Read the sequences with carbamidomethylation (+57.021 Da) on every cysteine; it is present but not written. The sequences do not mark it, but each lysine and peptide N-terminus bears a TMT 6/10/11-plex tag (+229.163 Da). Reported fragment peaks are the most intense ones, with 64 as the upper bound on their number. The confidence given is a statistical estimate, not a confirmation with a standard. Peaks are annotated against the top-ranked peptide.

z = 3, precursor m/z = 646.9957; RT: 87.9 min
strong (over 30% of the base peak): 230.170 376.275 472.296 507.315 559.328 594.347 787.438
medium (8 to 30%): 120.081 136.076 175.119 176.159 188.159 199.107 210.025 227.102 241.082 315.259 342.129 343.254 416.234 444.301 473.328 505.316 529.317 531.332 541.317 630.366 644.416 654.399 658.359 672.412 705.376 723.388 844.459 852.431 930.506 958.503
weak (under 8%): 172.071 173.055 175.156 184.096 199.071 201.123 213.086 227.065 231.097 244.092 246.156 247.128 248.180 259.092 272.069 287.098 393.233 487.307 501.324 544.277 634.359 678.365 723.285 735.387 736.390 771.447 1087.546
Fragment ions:
y1 +K 376.275
y2 +M 507.315
y3 +S 594.347
y4 +E 723.388
y5 +E 852.431
b1 +L 343.254
b2 +E 472.296
b3 +S 559.328
b4 +I 672.412
b5 +D 787.438
b6 +G 844.459
b7 +N 958.503
b8 +E 1087.546
y4-H2O 705.376
b3-H2O 541.317
b4-H2O 654.399
a1 315.259
a2 444.301
a3 531.332
a4 644.416
a7 930.506
internal GN 172.071
internal DG 173.055
internal SI 201.123
internal EE-CO 231.097
internal EE-H2O 241.082
internal NE 244.092
internal EE 259.092
internal DGN 287.098
whole tag 230.170
Suggested sequence: LESIDGNEEESMK - 99%
Modified residues: only the fixed ones; Chemical formula: C75[13C]8H137N17[15N]2O31S; Mass error: -0.3 ppm; Explained intensity: 70%; Protein match: Gem-associated protein 5 (GEMIN5, Q8TEQ6); Species: Homo sapiens; Neutral mass: 1937.965 Da

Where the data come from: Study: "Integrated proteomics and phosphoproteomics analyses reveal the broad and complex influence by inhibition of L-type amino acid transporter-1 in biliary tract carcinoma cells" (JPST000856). Sample: Homo sapiens. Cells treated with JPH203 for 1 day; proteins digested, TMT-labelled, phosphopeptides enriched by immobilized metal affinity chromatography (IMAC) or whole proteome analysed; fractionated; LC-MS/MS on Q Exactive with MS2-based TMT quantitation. Sample conditions: strain: KKU-213; material: biliary tract cancer cells; extract: whole proteome. The peptides result from digestion with trypsin. Spectra from Q Exactive.